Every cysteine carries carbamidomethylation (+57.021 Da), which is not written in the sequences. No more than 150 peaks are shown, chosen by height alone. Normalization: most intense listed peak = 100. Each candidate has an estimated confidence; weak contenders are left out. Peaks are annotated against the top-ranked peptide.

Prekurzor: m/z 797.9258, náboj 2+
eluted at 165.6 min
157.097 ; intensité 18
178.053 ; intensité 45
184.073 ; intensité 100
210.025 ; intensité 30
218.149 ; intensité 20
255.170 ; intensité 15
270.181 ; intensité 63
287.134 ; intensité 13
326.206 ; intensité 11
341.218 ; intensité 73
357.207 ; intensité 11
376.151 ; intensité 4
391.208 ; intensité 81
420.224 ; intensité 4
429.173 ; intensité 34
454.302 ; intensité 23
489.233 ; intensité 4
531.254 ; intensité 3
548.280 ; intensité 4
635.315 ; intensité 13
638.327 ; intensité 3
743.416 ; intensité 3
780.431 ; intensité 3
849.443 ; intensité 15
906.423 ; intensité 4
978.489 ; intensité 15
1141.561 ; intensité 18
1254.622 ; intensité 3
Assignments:
- 218.149: y2
- 420.224: y4
- 548.280: y5
- 635.315: y6
- 849.443: y8
- 978.489: y9
- 1141.561: y10
- 1254.622: y11
- 157.097: b1
- 270.181: b2
- 341.218: b3
- 454.302: b4
- 531.254: y5-NH3
- 287.134: int. SQA
Shortlist:
1. [Carbamyl]-LLALYETISQAMKA | 0.90
Molecular formula: C71H119N17O22S; Precursor error: -4.1 ppm; Explained intensity: 45%; Bond coverage: 10 of 13; Neutral mass: 1593.837 Da; Order not shown by the fragments: T7-I8, A11-M12, K13-A14

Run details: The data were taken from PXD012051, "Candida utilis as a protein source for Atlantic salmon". organism=Salmo salar. Recorded for this sample: material: blood plasma. Protease: trypsin. The instrument was Q Exactive.